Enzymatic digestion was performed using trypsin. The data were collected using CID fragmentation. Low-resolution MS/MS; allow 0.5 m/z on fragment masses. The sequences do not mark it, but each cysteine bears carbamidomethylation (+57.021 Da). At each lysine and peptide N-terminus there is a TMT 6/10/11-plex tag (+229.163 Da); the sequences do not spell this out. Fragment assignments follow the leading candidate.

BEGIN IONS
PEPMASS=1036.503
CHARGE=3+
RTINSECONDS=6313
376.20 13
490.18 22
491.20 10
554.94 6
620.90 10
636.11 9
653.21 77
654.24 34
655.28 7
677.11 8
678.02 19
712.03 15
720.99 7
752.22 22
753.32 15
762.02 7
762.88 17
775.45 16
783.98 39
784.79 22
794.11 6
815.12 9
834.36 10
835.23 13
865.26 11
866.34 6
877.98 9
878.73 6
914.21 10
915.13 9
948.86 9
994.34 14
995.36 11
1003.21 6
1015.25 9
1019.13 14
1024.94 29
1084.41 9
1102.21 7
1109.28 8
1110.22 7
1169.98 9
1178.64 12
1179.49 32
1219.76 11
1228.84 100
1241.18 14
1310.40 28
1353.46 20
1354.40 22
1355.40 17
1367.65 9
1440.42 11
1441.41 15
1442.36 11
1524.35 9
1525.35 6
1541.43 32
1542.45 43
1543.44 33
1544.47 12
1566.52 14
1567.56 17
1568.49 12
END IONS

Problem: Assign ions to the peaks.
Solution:
376.20  y1
490.18  y2
653.21  y3
654.24  y3 13C
677.11  b9^2
752.22  y4
783.98  y11^2
794.11  b4
834.36  y12^2
865.26  y5
866.34  y5 13C
877.98  y13^2
948.86  b14^2
994.34  b6 or y6
1109.28  b7
1110.22  b7 13C
1178.64  b18^2
1353.46  b9
1440.42  b10
1541.43  b11
1566.52  y11

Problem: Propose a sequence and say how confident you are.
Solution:
  MCSWSLDMLSTPQESMELVYNK | almost certain

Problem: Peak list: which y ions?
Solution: y1, y2, y3, y4, y5, y11, y12 and y13.

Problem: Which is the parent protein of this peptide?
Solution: Cytoplasmic dynein 1 intermediate chain 1 (Dync1i1, O88485), residues 398 to 419.

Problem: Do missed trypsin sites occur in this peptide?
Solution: None present.